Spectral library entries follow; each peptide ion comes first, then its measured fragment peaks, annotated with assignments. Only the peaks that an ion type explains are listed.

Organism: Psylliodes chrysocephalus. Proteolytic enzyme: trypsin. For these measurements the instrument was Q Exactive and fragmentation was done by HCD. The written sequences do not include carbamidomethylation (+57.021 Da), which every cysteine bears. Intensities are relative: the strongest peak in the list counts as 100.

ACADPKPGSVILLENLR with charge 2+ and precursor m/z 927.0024
175.119	12	y1
226.155	57	internal-PK
232.075	11	b2
303.112	3	b3
341.182	6	internal-DPK
402.249	5	y3
418.137	11	b4
531.291	5	y4
605.862	23	y11++
643.294	4	b6
644.379	4	y5
669.905	6	y12++
718.435	100	y13++
757.458	5	y6
870.539	6	y7
918.490	4	parent-NH3++
1113.673	3	y10
1210.714	81	y11
1435.870	15	y13
1451.742	5	b14
Confidence in the match: high, 99%